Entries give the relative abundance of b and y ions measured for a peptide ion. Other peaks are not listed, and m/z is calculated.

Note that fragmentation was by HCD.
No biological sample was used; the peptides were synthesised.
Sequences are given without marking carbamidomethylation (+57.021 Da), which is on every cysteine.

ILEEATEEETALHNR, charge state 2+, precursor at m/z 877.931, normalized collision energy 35
[175.119, 21] [y1], [227.175, 87] [b2], [289.162, 31] [y2], [356.218, 29] [b3], [426.221, 59] [y3],
[485.261, 14] [b4], [539.305, 36] [y4], [549.762, 3] [y9++], [556.298, 4] [b5], [600.286, 7] [y10++],
[610.342, 33] [y5], [635.805, 7] [y11++], [657.345, 3] [b6], [700.326, 3] [y12++], [711.390, 60] [y6],
[764.847, 6] [y13++], [786.388, 2] [b7], [821.389, 4] [y14++], [840.432, 59] [y7], [915.431, 2] [b8],
[969.475, 75] [y8], [1098.517, 67] [y9], [1199.565, 100] [y10], [1270.602, 67] [y11], [1399.645, 37] [y12],
[1528.687, 35] [y13], [1641.771, 5] [y14]

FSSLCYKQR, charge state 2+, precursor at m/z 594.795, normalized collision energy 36
[175.119, 22] [y1], [235.108, 13] [b2], [297.672, 1] [y4++], [303.178, 18] [y2], [322.140, 5] [b3],
[377.687, 25] [y5++], [431.272, 23] [y3], [434.229, 15] [y6++], [435.224, 1] [b4], [477.745, 18] [y7++],
[521.261, 23] [y8++], [594.336, 56] [y4], [754.366, 100] [y5], [867.451, 33] [y6], [954.483, 63] [y7],
[1041.515, 39] [y8]

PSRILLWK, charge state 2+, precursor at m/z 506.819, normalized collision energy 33
[147.113, 42] [y1], [185.092, 2] [b2], [284.184, 6] [b5++], [333.192, 26] [y2], [340.726, 4] [b6++],
[341.193, 6] [b3], [433.766, 6] [b7++], [446.276, 5] [y3], [454.277, 5] [b4], [458.292, 1] [y7++],
[559.360, 1] [y4], [567.361, 27] [b5], [672.444, 1] [y5], [680.445, 100] [b6], [828.545, 1] [y6],
[866.525, 38] [b7], [915.577, 7] [y7]

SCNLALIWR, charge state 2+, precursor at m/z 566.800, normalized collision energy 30
[175.119, 14] [y1], [248.070, 54] [b2], [361.198, 26] [y2], [362.113, 25] [b3], [474.282, 30] [y3],
[475.197, 11] [b4], [523.284, 2] [y8++], [546.234, 4] [b5], [587.366, 53] [y4], [658.404, 96] [y5],
[771.488, 37] [y6], [885.531, 100] [y7]

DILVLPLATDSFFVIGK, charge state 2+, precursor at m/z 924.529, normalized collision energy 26
[204.134, 3] [y2], [229.118, 11] [b2], [317.218, 3] [y3], [342.202, 43] [b3], [416.287, 2] [y4],
[441.271, 47] [b4], [554.355, 13] [b5], [563.355, 1] [y5], [647.856, 14] [y12++], [651.408, 1] [b6],
[704.398, 10] [y13++], [710.424, 1] [y6], [797.456, 3] [y7], [835.529, 1] [b8], [912.483, 2] [y8],
[1013.530, 6] [y9], [1084.567, 5] [y10], [1197.651, 3] [y11], [1294.704, 100] [y12], [1407.788, 25] [y13],
[1432.772, 1] [b13], [1506.857, 4] [y14], [1619.941, 1] [y15]

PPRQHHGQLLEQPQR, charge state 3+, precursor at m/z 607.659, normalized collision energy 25
[175.119, 7] [y1], [377.199, 82] [b6++], [400.230, 19] [y3], [405.710, 40] [b7++], [469.739, 53] [b8++],
[526.281, 74] [b9++], [528.289, 31] [y4], [582.823, 29] [b10++], [603.323, 100] [y10++], [616.331, 50] [b5],
[647.344, 37] [b11++], [657.331, 34] [y5], [711.373, 47] [b12++], [753.390, 8] [b6], [770.416, 47] [y6],
[823.929, 10] [b14++], [862.459, 26] [y14++], [883.500, 34] [y7], [1011.558, 8] [y8], [1068.580, 44] [y9]

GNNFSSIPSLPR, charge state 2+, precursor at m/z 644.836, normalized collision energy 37
[172.072, 18] [b2], [175.119, 5] [y1], [272.172, 17] [y2], [286.115, 12] [b3], [385.256, 3] [y3],
[433.183, 3] [b4], [472.288, 4] [y4], [520.215, 1] [b5], [569.341, 100] [y5], [607.247, 1] [b6],
[682.425, 12] [y6], [769.457, 26] [y7], [856.489, 51] [y8], [1003.557, 11] [y9], [1117.600, 2] [y10]

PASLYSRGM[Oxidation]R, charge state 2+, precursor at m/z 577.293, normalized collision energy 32
[169.097, 85] [b2], [175.119, 100] [y1], [256.129, 64] [b3], [369.213, 30] [b4], [379.176, 16] [y3],
[449.732, 14] [y7++], [490.237, 19] [b9++], [493.248, 14] [y8++], [528.766, 21] [y9++], [532.277, 63] [b5],
[622.309, 7] [y5], [775.410, 19] [b7], [785.372, 10] [y6], [979.467, 31] [b9]

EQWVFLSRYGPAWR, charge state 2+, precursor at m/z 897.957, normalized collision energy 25
[175.119, 54] [y1], [258.108, 25] [b2], [444.188, 26] [b3], [529.288, 10] [y4], [543.256, 10] [b4],
[586.310, 19] [y5], [749.373, 19] [y6], [769.407, 9] [y12++], [803.409, 7] [b6], [810.902, 4] [b13++],
[833.436, 100] [y13++], [890.441, 28] [b7], [1046.542, 11] [b8], [1209.605, 6] [b9], [1266.627, 6] [b10],
[1434.716, 6] [b12], [1620.796, 19] [b13]

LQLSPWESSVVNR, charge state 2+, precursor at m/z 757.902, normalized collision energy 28
[175.119, 2] [y1], [242.150, 85] [b2], [289.162, 5] [y2], [355.234, 22] [b3], [388.230, 5] [y3],
[442.266, 17] [b4], [487.299, 2] [y4], [488.746, 1] [y8++], [537.272, 31] [y9++], [539.319, 1] [b5],
[574.331, 5] [y5], [580.788, 10] [y10++], [637.330, 1] [y11++], [661.363, 14] [y6], [701.360, 2] [y12++],
[725.398, 1] [b6], [790.405, 10] [y7], [854.441, 1] [b7], [941.473, 1] [b8], [976.485, 8] [y8],
[1028.505, 1] [b9], [1073.537, 100] [y9], [1127.573, 1] [b10], [1160.569, 42] [y10], [1226.642, 1] [b11],
[1273.654, 40] [y11], [1401.712, 1] [y12]

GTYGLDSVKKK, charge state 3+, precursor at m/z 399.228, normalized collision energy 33
[147.113, 100] [y1], [159.076, 35] [b2], [275.208, 52] [y2], [295.205, 7] [y5++], [352.719, 11] [y6++],
[403.303, 26] [y3], [409.261, 16] [y7++], [437.771, 64] [y8++], [519.303, 23] [y9++], [589.403, 38] [y5],
[704.430, 88] [y6], [817.514, 15] [y7], [874.536, 42] [y8]